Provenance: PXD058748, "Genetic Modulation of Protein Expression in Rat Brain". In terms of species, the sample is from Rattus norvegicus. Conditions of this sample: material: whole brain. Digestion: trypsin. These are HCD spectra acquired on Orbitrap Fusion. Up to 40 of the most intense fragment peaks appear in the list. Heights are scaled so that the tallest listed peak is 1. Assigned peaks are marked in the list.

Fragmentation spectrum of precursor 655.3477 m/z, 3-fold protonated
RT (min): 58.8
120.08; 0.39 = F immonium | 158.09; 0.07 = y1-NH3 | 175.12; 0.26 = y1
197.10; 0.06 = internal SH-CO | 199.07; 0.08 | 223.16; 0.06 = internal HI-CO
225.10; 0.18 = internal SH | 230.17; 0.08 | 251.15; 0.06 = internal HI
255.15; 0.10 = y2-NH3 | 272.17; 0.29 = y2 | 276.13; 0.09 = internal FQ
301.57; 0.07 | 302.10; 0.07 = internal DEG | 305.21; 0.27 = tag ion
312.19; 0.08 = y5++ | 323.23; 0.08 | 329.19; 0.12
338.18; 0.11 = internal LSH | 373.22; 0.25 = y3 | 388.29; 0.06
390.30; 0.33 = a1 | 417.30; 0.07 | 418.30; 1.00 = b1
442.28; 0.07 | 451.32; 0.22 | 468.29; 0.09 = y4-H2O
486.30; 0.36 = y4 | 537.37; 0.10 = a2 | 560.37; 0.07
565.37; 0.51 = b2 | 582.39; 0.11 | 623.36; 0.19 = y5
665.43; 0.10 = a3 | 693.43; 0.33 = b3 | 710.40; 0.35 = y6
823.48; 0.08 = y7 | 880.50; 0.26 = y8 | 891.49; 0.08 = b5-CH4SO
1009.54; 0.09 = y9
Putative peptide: (+304.21)-IFQM(+15.99)DEGLSHITPR - secure
PTMs: a TMTpro tag on the N-terminus and oxidation on M4; Molecular formula: C80[13C]7H139N21[15N]2O26S; Intensity explained: 86%; Neutral mass: 1963.021 Da